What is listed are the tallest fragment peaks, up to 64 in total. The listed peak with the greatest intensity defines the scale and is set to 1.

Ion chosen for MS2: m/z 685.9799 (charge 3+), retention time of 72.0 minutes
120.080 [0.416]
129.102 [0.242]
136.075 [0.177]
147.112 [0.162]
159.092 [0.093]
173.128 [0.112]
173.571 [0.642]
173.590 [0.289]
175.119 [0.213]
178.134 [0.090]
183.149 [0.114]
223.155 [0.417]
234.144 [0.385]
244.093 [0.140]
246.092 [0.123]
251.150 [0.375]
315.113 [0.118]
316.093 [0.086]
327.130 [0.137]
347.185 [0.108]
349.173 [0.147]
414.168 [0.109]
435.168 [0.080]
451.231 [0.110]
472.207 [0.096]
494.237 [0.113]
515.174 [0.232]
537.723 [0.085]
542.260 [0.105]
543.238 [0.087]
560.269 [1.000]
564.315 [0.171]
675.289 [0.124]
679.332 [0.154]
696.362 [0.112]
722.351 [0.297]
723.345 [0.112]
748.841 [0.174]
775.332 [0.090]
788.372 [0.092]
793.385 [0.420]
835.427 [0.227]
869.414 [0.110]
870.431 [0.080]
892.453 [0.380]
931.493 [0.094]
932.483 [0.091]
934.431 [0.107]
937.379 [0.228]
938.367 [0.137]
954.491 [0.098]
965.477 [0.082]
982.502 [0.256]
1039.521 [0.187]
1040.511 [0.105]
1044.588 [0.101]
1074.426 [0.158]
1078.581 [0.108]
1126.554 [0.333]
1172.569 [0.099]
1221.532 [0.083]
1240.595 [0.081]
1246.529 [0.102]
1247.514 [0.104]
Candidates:
1. HLNEIDLFHC(mmts)IDPNDSK	secure
Modified residues: methylthio (MMTS) blocking on C10
Elemental formula: C88H134N24O29S2
Theoretical neutral mass: 2054.9190 Da
Share of listed intensity explained: 50%
Taxon: Mus musculus
Measured neutral mass: 2054.918 Da
Stretches of unproven order: H1-L2, N3-E4, I5-D6, P13-N14
Fragment ions: 120.080: Imm-F, 129.102: y1-H2O+, 147.112: y1+, 223.155: a2+, 234.144: y2+, 244.093: internal-NE, 251.150: b2+, 327.130: internal-DPN, 347.185: b3-H2O+, 349.173: y3+, 472.207: internal-NEID, 494.237: b4+, 515.174: internal-HC(mmts)ID, 537.723: y9++, 542.260: y5-H2O+, 543.238: y5-NH3+, 560.269: y5+, 675.289: y6+, 722.351: b6+, 748.841: b12++, 788.372: y7+, 835.427: b7+, 937.379: y8+, 965.477: b8-NH3+, 982.502: b8+, 1074.426: y9+

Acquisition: Sample: Mus musculus. The enzyme used for digestion was trypsin. The spectra come from Orbitrap Fusion ETD, and fragmentation was by HCD.